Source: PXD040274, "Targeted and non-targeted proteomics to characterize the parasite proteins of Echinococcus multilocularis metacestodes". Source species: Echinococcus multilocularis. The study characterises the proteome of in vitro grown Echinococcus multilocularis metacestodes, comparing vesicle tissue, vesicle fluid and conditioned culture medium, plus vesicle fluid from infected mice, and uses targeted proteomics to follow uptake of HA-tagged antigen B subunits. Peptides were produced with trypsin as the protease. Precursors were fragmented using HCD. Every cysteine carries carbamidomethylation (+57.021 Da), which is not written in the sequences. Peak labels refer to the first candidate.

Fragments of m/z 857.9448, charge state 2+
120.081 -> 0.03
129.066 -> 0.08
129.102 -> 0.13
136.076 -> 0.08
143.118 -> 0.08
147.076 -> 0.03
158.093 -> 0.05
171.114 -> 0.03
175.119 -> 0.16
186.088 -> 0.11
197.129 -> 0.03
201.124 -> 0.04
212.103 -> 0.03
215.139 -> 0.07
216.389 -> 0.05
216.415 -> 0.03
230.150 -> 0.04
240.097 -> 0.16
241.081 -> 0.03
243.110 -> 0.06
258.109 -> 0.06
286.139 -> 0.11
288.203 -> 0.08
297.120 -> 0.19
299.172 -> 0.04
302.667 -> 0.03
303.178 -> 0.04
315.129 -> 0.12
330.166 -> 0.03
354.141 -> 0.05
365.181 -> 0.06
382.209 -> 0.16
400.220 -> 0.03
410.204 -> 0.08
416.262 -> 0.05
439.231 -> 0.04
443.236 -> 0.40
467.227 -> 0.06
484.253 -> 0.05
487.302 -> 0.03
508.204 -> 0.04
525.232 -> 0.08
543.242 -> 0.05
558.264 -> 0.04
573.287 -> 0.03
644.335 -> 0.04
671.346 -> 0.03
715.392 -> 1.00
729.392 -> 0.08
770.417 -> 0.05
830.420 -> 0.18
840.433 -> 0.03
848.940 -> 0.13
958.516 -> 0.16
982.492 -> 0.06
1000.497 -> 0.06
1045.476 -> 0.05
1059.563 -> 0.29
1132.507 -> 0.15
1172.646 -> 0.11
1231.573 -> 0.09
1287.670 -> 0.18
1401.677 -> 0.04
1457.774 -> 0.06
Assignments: y6 at 715.39; b8²⁺ at 443.24; y9 at 1059.56; b3-H2O at 297.12; y11 at 1287.67; y7 at 830.42; y8 at 958.52; b2-H2O at 240.10; y1 at 175.12; precursor-H2O²⁺ at 848.94; b3 at 315.13; int. QG at 186.09; int. GID at 286.14; y10 at 1172.65; int. GI-CO at 143.12; b5-H2O at 525.23; b4-H2O at 410.20; y13²⁺ at 729.39; int. IT at 215.14; y13 at 1457.77; b2 at 258.11; b9 at 1000.50; b9-H2O at 982.49; b5 at 543.24; y1-NH3 at 158.09; y3 at 416.26; y11²⁺ at 644.34; int. TK at 230.15; int. QGI at 299.17; y2 at 303.18; y4 at 487.30; int. DIT at 330.17; b2-NH3 at 241.08; int. GI at 171.11; int. IT-H2O at 197.13
Best hit: EQGIDITKDPMALQR 99%
PTMs: none; Monoisotopic mass: 1713.8720 Da; Explained intensity: 73%; Cleavages seen: 12 of 14; Residues whose order the peaks leave open: E1-Q2, P10-M11